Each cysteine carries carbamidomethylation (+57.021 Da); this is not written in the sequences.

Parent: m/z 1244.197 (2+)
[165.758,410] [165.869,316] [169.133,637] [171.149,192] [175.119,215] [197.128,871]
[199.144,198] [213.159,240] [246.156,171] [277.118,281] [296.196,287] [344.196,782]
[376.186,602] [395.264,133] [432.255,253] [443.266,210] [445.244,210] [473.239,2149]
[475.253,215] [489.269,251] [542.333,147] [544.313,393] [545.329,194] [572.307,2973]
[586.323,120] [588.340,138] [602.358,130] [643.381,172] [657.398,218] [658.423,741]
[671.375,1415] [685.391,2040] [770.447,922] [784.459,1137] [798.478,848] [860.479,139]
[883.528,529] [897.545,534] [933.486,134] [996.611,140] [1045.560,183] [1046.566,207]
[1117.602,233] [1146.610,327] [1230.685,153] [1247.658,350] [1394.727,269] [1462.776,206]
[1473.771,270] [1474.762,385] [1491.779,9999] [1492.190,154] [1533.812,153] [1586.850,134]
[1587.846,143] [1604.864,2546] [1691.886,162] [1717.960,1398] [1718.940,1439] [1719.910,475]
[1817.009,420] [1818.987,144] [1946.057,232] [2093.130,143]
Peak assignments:
y1 175.119
y2 246.156
y4 432.255
y6 658.423
y8 860.479
y10 1045.560
y11 1146.610
y12 1247.658
y13 1394.727
y14 1491.779
y15 1604.864
y16 1717.960
y17 1817.009
y18 1946.057
y19 2093.130
b2 199.144
b3 296.196
b4 395.264
b5 542.333
b6 671.375
b7 770.447
b8 883.528
b9 996.611
y14-H2O 1473.771
y14-NH3 1474.762
y15-H2O 1586.850
y15-NH3 1587.846
a2 171.149
a6 643.381
int(VP-CO) 169.133
int(VP) 197.128
int(VI) 213.159
int(FE) 277.118
int(PVF) 344.196
int(VFE) 376.186
int(VPVF) 443.266
int(PVFE) 473.239
int(VFEV) 475.253
int(FEVI) 489.269
int(PVFEV) 572.307
int(PVFEVI) 685.391
y10 isotope 1046.566
Rank 1: VVPVFEVILPFTTNASDIISVAR - near certain
Explained intensity: 81% | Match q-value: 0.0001 | Observed mass: 2486.379 Da | Residues whose order the peaks leave open: N14-A15, S16-D17, S20-V21

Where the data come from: Experimental condition: organism: Metallosphaera javensis; material: whole cells; treatment: none (host monoculture). Proteins were subjected to digestion with trypsin. Measured on Orbitrap Exploris 480 (HCD).